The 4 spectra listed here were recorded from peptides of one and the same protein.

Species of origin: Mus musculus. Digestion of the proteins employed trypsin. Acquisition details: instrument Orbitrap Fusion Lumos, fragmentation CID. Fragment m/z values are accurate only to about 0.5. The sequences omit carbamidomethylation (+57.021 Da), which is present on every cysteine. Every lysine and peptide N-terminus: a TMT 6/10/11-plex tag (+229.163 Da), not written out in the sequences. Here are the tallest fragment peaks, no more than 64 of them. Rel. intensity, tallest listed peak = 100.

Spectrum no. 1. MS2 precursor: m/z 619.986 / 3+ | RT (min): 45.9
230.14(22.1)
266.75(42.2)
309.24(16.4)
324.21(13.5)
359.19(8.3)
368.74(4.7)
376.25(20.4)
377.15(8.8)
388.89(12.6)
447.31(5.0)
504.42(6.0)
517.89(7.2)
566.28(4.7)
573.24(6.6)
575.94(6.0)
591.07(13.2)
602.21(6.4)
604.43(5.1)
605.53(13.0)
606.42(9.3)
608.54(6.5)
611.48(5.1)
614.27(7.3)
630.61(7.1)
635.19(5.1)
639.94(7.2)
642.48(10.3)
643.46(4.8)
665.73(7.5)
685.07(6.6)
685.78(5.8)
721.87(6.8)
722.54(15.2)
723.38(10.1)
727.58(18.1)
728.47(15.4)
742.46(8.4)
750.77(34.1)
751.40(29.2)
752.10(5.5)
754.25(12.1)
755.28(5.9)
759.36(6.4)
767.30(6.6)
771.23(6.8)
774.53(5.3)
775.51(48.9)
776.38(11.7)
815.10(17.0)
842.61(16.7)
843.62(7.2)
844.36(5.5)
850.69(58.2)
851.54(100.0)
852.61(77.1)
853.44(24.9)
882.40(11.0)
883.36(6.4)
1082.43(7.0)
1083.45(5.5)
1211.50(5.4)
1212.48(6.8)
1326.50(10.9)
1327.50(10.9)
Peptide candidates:
1. EMTYQAEEDRK | near certain
Fragment ions:
230.14(22.1) unassigned
266.75(42.2) y2(2+)
309.24(16.4) unassigned
324.21(13.5) y3(2+)
359.19(8.3) b1
368.74(4.7) unassigned
376.25(20.4) y1
377.15(8.8) unassigned
388.89(12.6) y4(2+)
447.31(5.0) unassigned
504.42(6.0) unassigned
517.89(7.2) unassigned
566.28(4.7) unassigned
573.24(6.6) b3-18
575.94(6.0) unassigned
591.07(13.2) unassigned
602.21(6.4) unassigned
604.43(5.1) unassigned
605.53(13.0) unassigned
606.42(9.3) unassigned
608.54(6.5) unassigned
611.48(5.1) unassigned
614.27(7.3) unassigned
630.61(7.1) unassigned
635.19(5.1) unassigned
639.94(7.2) unassigned
642.48(10.3) unassigned
643.46(4.8) unassigned
665.73(7.5) unassigned
685.07(6.6) y9(2+)
685.78(5.8) unassigned
721.87(6.8) unassigned
722.54(15.2) unassigned
723.38(10.1) unassigned
727.58(18.1) unassigned
728.47(15.4) unassigned
742.46(8.4) unassigned
750.77(34.1) y10(2+)
751.40(29.2) unassigned
752.10(5.5) unassigned
754.25(12.1) b4
755.28(5.9) b4 13C
759.36(6.4) y4-17
767.30(6.6) unassigned
771.23(6.8) unassigned
774.53(5.3) unassigned
775.51(48.9) unassigned
776.38(11.7) y4
815.10(17.0) unassigned
842.61(16.7) unassigned
843.62(7.2) unassigned
844.36(5.5) unassigned
850.69(58.2) unassigned
851.54(100.0) unassigned
852.61(77.1) unassigned
853.44(24.9) unassigned
882.40(11.0) b5
883.36(6.4) b5 13C
1082.43(7.0) b7
1083.45(5.5) b7 13C
1211.50(5.4) b8
1212.48(6.8) unassigned
1326.50(10.9) b9
1327.50(10.9) b9 13C

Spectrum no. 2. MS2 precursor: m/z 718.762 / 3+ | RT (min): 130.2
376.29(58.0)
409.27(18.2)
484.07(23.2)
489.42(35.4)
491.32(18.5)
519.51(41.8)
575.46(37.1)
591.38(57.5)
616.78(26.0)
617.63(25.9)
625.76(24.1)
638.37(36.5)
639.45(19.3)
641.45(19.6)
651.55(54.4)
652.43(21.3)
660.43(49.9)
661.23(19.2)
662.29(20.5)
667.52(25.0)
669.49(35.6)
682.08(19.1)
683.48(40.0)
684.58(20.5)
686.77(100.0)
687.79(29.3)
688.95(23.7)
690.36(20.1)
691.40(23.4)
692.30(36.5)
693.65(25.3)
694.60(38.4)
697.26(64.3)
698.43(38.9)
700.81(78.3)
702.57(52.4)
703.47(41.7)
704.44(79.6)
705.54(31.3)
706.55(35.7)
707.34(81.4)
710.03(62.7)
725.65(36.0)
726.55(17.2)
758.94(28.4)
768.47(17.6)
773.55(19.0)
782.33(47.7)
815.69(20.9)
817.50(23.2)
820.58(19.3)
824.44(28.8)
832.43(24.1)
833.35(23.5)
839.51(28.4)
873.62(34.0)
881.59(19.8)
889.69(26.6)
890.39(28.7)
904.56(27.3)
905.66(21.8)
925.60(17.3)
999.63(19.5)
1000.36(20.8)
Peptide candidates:
1. VQLLHSQNTSLINTK | near certain
Fragment ions:
376.29(58.0) y1
409.27(18.2) unassigned
484.07(23.2) unassigned
489.42(35.4) unassigned
491.32(18.5) unassigned
519.51(41.8) unassigned
575.46(37.1) b8(2+)
591.38(57.5) y3
616.78(26.0) unassigned
617.63(25.9) unassigned
625.76(24.1) b9(2+)
638.37(36.5) unassigned
639.45(19.3) unassigned
641.45(19.6) unassigned
651.55(54.4) unassigned
652.43(21.3) unassigned
660.43(49.9) unassigned
661.23(19.2) unassigned
662.29(20.5) unassigned
667.52(25.0) unassigned
669.49(35.6) b10(2+)
682.08(19.1) unassigned
683.48(40.0) b4
684.58(20.5) b4 13C
686.77(100.0) unassigned
687.79(29.3) unassigned
688.95(23.7) unassigned
690.36(20.1) unassigned
691.40(23.4) unassigned
692.30(36.5) unassigned
693.65(25.3) unassigned
694.60(38.4) unassigned
697.26(64.3) unassigned
698.43(38.9) unassigned
700.81(78.3) unassigned
702.57(52.4) unassigned
703.47(41.7) unassigned
704.44(79.6) y4
705.54(31.3) y4 13C
706.55(35.7) unassigned
707.34(81.4) unassigned
710.03(62.7) unassigned
725.65(36.0) unassigned
726.55(17.2) unassigned
758.94(28.4) unassigned
768.47(17.6) unassigned
773.55(19.0) unassigned
782.33(47.7) b12(2+)
815.69(20.9) unassigned
817.50(23.2) y5
820.58(19.3) b5
824.44(28.8) unassigned
832.43(24.1) unassigned
833.35(23.5) unassigned
839.51(28.4) b13(2+)
873.62(34.0) unassigned
881.59(19.8) unassigned
889.69(26.6) unassigned
890.39(28.7) b14(2+) or b6-17
904.56(27.3) y6
905.66(21.8) unassigned
925.60(17.3) unassigned
999.63(19.5) unassigned
1000.36(20.8) unassigned

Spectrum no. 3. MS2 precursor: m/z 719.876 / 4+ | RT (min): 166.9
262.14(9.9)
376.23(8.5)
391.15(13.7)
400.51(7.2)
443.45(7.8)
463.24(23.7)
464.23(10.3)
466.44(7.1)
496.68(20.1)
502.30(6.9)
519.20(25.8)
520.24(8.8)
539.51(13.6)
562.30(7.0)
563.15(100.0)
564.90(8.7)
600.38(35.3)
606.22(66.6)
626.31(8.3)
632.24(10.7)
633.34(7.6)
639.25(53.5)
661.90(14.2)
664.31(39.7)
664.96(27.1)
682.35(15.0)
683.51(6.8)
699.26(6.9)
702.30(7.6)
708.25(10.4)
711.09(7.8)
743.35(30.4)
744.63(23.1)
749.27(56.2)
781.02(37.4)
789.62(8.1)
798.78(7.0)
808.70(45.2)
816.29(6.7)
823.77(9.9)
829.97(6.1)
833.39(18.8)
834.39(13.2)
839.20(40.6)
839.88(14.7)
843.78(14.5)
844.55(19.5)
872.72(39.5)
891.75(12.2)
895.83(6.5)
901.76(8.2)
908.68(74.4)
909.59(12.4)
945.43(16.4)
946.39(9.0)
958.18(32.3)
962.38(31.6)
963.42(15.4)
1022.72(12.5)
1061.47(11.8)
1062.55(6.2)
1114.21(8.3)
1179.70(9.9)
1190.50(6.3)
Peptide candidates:
1. KLEADLAQCQAEVENSIQESR | near certain
Fragment ions:
262.14(9.9) y2
376.23(8.5) unassigned
391.15(13.7) y3
400.51(7.2) unassigned
443.45(7.8) unassigned
463.24(23.7) unassigned
464.23(10.3) unassigned
466.44(7.1) unassigned
496.68(20.1) unassigned
502.30(6.9) y4-17
519.20(25.8) y4
520.24(8.8) y4 13C
539.51(13.6) unassigned
562.30(7.0) unassigned
563.15(100.0) unassigned
564.90(8.7) b6(2+)
600.38(35.3) b7(2+)
606.22(66.6) unassigned
626.31(8.3) unassigned
632.24(10.7) y5
633.34(7.6) unassigned
639.25(53.5) unassigned
661.90(14.2) unassigned
664.31(39.7) b8(2+)
664.96(27.1) unassigned
682.35(15.0) unassigned
683.51(6.8) unassigned
699.26(6.9) unassigned
702.30(7.6) y6-17
708.25(10.4) unassigned
711.09(7.8) unassigned
743.35(30.4) unassigned
744.63(23.1) b9(2+)
749.27(56.2) unassigned
781.02(37.4) unassigned
789.62(8.1) unassigned
798.78(7.0) unassigned
808.70(45.2) b10(2+)
816.29(6.7) y7-17
823.77(9.9) unassigned
829.97(6.1) unassigned
833.39(18.8) y7
834.39(13.2) unassigned
839.20(40.6) y14(2+)
839.88(14.7) unassigned
843.78(14.5) b11(2+)
844.55(19.5) unassigned
872.72(39.5) unassigned
891.75(12.2) unassigned
895.83(6.5) unassigned
901.76(8.2) unassigned
908.68(74.4) b12(2+)
909.59(12.4) unassigned
945.43(16.4) y8-17
946.39(9.0) y8-17 13C
958.18(32.3) b13(2+)
962.38(31.6) y8
963.42(15.4) y8 13C
1022.72(12.5) b14(2+)
1061.47(11.8) y9
1062.55(6.2) y9 13C
1114.21(8.3) b16-18(2+)
1179.70(9.9) b17(2+)
1190.50(6.3) y10

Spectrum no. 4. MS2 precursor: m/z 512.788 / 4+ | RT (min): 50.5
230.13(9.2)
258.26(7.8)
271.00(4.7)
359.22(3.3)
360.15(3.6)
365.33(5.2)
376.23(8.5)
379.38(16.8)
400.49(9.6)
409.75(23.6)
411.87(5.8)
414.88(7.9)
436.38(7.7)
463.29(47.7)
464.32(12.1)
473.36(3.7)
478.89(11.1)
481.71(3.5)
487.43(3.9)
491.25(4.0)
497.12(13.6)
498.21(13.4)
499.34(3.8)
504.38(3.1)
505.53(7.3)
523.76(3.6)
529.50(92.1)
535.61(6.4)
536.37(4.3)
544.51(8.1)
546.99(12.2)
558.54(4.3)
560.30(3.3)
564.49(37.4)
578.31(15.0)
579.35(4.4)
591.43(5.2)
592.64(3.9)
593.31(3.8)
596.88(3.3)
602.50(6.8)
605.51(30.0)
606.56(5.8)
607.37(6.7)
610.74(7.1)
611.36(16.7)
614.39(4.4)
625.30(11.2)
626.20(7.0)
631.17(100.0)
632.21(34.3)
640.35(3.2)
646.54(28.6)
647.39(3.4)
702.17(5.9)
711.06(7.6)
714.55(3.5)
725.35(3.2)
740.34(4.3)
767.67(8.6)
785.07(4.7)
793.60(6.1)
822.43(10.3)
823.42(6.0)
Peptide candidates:
1. ERIEAQNRPFDSK | near certain
Fragment ions:
230.13(9.2) unassigned
258.26(7.8) unassigned
271.00(4.7) unassigned
359.22(3.3) unassigned
360.15(3.6) unassigned
365.33(5.2) unassigned
376.23(8.5) y1
379.38(16.8) b4(2+)
400.49(9.6) unassigned
409.75(23.6) b8(3+)
411.87(5.8) unassigned
414.88(7.9) unassigned
436.38(7.7) unassigned
463.29(47.7) y2
464.32(12.1) y2 13C
473.36(3.7) unassigned
478.89(11.1) b6(2+)
481.71(3.5) unassigned
487.43(3.9) unassigned
491.25(4.0) unassigned
497.12(13.6) unassigned
498.21(13.4) unassigned
499.34(3.8) unassigned
504.38(3.1) unassigned
505.53(7.3) unassigned
523.76(3.6) unassigned
529.50(92.1) b11(3+)
535.61(6.4) unassigned
536.37(4.3) unassigned
544.51(8.1) unassigned
546.99(12.2) y7(2+)
558.54(4.3) unassigned
560.30(3.3) y3-18
564.49(37.4) unassigned
578.31(15.0) y3
579.35(4.4) y3 13C
591.43(5.2) unassigned
592.64(3.9) unassigned
593.31(3.8) unassigned
596.88(3.3) unassigned
602.50(6.8) unassigned
605.51(30.0) unassigned
606.56(5.8) unassigned
607.37(6.7) unassigned
610.74(7.1) unassigned
611.36(16.7) unassigned
614.39(4.4) unassigned
625.30(11.2) unassigned
626.20(7.0) unassigned
631.17(100.0) unassigned
632.21(34.3) unassigned
640.35(3.2) unassigned
646.54(28.6) y9(2+)
647.39(3.4) unassigned
702.17(5.9) unassigned
711.06(7.6) unassigned
714.55(3.5) unassigned
725.35(3.2) y4
740.34(4.3) unassigned
767.67(8.6) y11(2+)
785.07(4.7) unassigned
793.60(6.1) unassigned
822.43(10.3) y5
823.42(6.0) y5 13C

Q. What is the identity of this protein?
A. Myosin, heavy polypeptide 13, skeletal muscle (Myh13, B1AR69).